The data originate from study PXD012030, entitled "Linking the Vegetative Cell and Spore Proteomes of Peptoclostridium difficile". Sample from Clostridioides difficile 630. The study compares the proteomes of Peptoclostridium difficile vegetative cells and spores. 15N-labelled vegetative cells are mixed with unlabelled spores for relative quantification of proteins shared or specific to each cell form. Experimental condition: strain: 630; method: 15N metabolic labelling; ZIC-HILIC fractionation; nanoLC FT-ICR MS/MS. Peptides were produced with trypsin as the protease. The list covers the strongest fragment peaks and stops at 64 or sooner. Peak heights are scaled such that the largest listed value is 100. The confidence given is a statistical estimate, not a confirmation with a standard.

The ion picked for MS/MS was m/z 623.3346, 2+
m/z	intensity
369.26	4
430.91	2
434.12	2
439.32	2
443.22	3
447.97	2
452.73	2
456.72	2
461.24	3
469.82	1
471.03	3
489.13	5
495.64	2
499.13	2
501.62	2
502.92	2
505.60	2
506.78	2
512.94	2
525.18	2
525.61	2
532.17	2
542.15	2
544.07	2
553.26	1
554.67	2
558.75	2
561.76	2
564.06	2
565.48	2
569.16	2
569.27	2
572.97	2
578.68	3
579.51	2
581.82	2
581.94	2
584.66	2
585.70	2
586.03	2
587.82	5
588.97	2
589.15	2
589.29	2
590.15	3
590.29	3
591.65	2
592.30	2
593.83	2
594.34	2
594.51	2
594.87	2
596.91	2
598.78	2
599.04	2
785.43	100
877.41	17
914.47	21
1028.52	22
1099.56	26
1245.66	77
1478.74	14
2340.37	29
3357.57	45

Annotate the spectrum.
461.24 y4+; 877.41 y8+; 369.26 b3+ +RVL; 785.43 b7+; 914.47 b8+ +E; 1028.52 b9+ +N; 1099.56 b10+ +A; 443.22 y4-H2O+; 1245.66 prec+

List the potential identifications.
1. RVLPGFDENAK (99%)

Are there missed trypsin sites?
No cut occurred after R1, so the count is 1.